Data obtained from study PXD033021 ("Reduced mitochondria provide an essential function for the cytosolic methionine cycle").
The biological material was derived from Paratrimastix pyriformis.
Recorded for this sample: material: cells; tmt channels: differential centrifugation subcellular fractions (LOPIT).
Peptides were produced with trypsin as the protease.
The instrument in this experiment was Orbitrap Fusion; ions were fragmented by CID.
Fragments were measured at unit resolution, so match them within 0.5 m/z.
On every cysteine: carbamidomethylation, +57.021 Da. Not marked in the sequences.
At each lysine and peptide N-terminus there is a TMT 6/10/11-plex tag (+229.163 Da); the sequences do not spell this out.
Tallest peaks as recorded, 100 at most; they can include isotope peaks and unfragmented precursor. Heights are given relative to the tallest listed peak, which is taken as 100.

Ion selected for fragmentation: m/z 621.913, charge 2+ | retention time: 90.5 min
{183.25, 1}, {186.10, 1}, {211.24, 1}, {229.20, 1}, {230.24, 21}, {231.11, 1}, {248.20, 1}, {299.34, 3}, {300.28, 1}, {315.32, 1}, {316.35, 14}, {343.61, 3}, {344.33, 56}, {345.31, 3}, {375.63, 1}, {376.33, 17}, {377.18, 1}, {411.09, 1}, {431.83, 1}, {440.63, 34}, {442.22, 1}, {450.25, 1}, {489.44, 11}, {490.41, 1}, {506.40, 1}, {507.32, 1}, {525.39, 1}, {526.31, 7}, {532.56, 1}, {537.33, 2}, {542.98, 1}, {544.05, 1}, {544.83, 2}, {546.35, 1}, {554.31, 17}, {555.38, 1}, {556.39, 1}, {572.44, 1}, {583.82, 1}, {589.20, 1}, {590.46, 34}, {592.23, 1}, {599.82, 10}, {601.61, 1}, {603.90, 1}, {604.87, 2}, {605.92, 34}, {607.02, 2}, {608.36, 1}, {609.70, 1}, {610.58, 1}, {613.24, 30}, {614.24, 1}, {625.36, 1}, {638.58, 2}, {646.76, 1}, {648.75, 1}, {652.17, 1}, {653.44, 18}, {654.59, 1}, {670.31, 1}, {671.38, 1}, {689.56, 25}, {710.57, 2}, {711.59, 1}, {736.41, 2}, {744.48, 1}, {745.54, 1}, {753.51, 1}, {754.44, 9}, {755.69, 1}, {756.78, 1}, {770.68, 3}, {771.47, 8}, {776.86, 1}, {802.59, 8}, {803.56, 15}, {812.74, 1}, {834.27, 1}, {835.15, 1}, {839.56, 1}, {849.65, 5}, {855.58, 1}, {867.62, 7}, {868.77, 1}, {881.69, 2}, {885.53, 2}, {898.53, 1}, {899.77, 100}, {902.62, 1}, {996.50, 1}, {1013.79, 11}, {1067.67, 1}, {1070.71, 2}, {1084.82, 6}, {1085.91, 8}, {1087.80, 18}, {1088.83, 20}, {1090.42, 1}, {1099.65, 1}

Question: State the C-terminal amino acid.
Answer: Lysine, K.

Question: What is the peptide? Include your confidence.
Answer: NPIVTLK (prob. 0.99)

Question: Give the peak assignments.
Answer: 316.35 a1, 344.33 b1, 376.33 y1, 377.18 y1+i, 489.44 y2, 490.41 y2+i, 526.31 a3, 554.31 b3, 555.38 b3+i, 590.46 y3, 613.24 prec-H2O²⁺, 653.44 b4, 654.59 b4+i, 689.56 y4, 736.41 b5-H2O, 754.44 b5, 802.59 y5, 849.65 b6-H2O, 867.62 b6, 868.77 b6+i, 899.77 y6

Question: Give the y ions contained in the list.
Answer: y1, y2, y3, y4, y5 and y6.